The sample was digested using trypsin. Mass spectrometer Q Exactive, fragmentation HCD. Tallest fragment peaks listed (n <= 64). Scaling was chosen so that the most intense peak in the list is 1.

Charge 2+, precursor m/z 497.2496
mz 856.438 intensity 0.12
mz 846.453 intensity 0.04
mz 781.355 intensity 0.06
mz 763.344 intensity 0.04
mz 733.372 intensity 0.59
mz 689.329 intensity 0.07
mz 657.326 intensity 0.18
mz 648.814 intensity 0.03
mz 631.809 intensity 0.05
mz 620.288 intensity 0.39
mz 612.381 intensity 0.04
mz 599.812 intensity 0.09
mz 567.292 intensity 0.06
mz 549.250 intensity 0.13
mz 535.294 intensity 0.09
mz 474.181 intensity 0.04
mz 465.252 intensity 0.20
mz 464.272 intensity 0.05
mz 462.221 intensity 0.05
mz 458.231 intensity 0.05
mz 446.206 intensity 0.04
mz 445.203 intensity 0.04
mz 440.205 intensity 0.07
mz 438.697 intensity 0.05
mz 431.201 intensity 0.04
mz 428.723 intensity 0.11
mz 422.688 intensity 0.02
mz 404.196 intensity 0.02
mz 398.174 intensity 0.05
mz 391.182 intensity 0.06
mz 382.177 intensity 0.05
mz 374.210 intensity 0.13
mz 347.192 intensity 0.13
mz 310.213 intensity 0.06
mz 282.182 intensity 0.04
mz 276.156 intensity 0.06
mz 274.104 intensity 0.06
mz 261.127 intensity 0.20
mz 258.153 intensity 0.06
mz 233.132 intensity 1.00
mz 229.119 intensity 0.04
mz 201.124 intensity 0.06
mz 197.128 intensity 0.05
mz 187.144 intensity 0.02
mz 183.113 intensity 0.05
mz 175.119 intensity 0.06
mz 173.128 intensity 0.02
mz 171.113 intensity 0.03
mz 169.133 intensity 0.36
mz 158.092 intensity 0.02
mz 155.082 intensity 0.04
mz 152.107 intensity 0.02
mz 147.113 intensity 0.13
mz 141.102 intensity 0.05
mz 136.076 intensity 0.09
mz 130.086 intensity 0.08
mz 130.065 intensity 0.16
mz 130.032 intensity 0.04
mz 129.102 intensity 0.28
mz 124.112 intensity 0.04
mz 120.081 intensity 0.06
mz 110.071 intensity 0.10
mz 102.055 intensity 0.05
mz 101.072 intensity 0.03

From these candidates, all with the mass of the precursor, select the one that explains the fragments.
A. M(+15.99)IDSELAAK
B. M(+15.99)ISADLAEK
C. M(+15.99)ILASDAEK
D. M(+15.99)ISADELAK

C, namely M(+15.99)ILASDAEK. The matched b and y ions number 4 for A, 6 for B, 10 for C and 4 for D.

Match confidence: 99%
Labelled peaks:
102.06: E immonium
129.10: y1-H2O
130.09: y1-NH3
147.11: y1
197.13: b2-CH4SO
233.13: a2
261.13: b2
274.10: internal-ASD
276.16: y2
310.21: b3-CH4SO
347.19: y3
374.21: b3
462.22: y4
465.25: parent-CH4SO++
549.25: y5
620.29: y6
733.37: y7
846.45: y8